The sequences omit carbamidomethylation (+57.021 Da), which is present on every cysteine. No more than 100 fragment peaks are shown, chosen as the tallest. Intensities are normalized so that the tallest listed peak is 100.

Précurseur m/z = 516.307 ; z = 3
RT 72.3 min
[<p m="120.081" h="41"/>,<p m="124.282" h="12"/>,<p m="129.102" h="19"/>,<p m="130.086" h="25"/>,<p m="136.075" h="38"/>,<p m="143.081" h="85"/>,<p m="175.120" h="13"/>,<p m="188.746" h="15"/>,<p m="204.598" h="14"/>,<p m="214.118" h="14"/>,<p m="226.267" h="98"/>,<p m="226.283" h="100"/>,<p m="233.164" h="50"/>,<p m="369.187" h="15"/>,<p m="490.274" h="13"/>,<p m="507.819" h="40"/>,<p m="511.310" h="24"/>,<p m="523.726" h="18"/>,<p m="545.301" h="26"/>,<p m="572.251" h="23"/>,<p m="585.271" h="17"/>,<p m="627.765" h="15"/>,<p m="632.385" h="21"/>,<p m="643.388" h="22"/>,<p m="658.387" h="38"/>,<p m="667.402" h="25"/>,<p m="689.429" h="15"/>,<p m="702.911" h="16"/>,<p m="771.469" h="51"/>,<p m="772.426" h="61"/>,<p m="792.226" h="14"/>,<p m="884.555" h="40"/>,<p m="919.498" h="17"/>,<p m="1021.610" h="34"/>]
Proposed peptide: AAAALQHLLLGNAGVK
Assignment confidence: fairly high
Molecular formula: C69H119N21O19 | Calculated mass: 1545.8991 Da | Intensity explained: 37% | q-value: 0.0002 | Protein: Uncharacterized protein (CHLRE_06g271950v5, A0A2K3DNG6)
Fragment ions: 129.102 y1-H2O; 130.086 y1-NH3; 143.081 b2; 214.118 b3; 511.310 y10++; 545.301 y6; 658.387 y7; 667.402 y13++; 702.911 y14++; 771.469 y8; 884.555 y9; 1021.610 y10

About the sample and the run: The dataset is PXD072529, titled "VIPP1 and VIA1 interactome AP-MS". Organisms in this study: Synechocystis sp. PCC 6803 and Chlamydomonas reinhardtii. The sample: extract: co-immunoprecipitation eluate, in-gel trypsin digest. The enzyme used for digestion was trypsin. Fragmentation: HCD.